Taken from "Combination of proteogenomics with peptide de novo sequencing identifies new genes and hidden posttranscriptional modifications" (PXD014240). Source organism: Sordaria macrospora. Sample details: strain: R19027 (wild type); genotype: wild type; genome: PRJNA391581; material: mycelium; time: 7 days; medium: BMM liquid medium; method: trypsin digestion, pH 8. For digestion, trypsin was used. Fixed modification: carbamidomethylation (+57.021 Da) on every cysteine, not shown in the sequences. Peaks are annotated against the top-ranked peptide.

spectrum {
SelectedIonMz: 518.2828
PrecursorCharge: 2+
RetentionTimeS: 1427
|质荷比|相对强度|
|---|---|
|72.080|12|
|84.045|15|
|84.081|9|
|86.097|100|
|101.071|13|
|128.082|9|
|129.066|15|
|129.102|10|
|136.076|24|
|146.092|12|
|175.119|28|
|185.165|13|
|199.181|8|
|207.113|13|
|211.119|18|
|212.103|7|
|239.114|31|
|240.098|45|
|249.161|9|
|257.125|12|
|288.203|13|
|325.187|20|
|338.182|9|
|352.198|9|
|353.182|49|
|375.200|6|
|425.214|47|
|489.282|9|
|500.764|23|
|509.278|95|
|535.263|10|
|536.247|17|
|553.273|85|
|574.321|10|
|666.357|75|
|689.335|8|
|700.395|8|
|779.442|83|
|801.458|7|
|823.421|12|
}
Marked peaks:
- 175.119: y1 +R
- 338.182: y2 +Y
- 425.214: y3 +S
- 553.273: y4 +Q
- 666.357: y5 +L
- 779.442: y6 +L
- 257.125: b2 +QQ
- 535.263: y4-H2O
- 536.247: y4-NH3
- 239.114: b2-H2O
- 240.098: b2-NH3
- 352.198: b3-H2O
- 353.182: b3-NH3
- 101.071: a1
- 509.278: parent-H2O^2+
- 84.045: immonium Q-NH3
- 86.097: immonium L/I
- 136.076: immonium Y
Best match: QQLLQSYR (prob. 0.99)
Chemical formula: C45H74N14O14; Monoisotopic mass: 1034.5509 Da; Matched intensity: 75%; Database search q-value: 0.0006; Source protein: PCI domain-containing protein (SMACR_06143, A0A8S8ZEF2); Observed mass: 1034.551 Da